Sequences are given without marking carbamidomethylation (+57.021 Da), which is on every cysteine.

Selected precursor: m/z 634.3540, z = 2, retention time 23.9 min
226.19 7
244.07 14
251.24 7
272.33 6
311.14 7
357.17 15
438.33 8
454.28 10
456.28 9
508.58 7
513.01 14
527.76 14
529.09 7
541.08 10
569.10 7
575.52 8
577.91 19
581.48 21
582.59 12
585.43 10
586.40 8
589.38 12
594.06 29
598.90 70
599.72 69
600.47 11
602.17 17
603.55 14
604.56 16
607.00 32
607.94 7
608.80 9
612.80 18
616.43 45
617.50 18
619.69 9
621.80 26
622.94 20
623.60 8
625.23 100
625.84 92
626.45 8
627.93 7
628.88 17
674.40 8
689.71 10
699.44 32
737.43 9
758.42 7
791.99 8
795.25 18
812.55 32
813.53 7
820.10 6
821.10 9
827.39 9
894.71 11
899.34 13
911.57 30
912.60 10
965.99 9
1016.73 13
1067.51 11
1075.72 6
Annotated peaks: 585.43 is y5, 699.44 is y6, 812.55 is y7, 911.57 is y8, 513.01 is y9^2+, 244.07 is b2, 357.17 is b3, 456.28 is b4, 226.19 is b2-H2O, 438.33 is b4-H2O, 625.23 is precursor-H2O^2+, 813.53 is y7 M+1, 912.60 is y8 M+1
Peptide candidates:
* ENIVINSTHIK (confidence 99%)
Elemental formula: C55H94N16O18 | Monoisotopic mass: 1266.6932 Da | Error: +0.2 ppm | Bond coverage: 5 of 10

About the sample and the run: In terms of species, the sample is from Eubacterium limosum. Conditions of this sample: strain: ATCC 8486; genome: CP019962.1; material: cells; treatment: gamma-butyrobetaine as growth substrate; dose: 50 mM; medium: defined anaerobic low salt medium. Proteins were subjected to digestion with trypsin. Which instrument? Orbitrap Fusion. MS2 resolution: low (0.5 m/z tolerance).